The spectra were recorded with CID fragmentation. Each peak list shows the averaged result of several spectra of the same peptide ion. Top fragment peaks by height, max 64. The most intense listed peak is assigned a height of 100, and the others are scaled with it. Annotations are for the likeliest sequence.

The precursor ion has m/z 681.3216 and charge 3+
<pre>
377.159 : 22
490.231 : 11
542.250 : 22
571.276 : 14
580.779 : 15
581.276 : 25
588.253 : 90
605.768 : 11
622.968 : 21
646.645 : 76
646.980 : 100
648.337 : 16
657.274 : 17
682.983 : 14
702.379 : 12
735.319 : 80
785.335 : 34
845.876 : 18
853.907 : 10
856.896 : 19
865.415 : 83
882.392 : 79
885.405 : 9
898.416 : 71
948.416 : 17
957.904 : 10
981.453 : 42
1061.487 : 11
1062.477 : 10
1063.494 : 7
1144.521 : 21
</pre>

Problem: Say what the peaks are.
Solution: 588.253 = y5, 735.319 = y6, 882.392 = y7, 898.416 = b8, 981.453 = y8, 785.335 = b7, 542.250 = b5, 377.159 = y3, 1144.521 = y9, 948.416 = b16++, 657.274 = b6, 580.779 = b10++, 1061.487 = b9, 1062.477 = b9 isotope, 1063.494 = b9 2nd isotope

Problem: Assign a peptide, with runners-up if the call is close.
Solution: KNDPSDQIYVFFPNDDK (very high, 99%)

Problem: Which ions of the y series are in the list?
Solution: y3, y5, y6, y7, y8 and y9.

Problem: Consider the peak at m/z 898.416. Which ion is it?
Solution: Identity of m/z 898.416: b8 - the first 8 residues (KNDPSDQI), charge 1+.

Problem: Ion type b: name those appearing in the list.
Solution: b5, b6, b7, b8, b9, b10 and b16.